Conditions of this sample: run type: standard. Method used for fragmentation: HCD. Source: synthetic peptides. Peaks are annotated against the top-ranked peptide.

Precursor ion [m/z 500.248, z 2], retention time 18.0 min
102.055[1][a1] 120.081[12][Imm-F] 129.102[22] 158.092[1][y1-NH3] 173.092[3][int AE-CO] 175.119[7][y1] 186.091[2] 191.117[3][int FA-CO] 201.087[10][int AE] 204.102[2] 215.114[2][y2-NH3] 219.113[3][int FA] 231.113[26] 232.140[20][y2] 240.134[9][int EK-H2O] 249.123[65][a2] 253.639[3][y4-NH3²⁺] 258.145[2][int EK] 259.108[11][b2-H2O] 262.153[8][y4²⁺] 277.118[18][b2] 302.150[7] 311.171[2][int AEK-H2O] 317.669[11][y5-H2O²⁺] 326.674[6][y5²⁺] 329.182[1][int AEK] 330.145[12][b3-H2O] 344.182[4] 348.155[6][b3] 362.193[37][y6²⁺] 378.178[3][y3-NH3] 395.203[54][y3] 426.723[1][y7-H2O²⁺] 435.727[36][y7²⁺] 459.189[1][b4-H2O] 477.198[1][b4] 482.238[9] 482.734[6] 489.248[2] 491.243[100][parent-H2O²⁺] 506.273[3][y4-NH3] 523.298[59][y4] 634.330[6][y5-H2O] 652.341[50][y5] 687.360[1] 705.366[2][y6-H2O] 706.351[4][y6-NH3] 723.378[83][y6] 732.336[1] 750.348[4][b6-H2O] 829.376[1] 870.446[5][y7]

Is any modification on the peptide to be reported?
No, none.

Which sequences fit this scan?
EFAEKYGR
Match confidence: 99%

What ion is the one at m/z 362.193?
What appears at m/z 362.193 is y6²⁺, namely the last 6 residues (AEKYGR), charge 2+.

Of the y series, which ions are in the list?
y1, y2, y3, y4, y5, y6 and y7.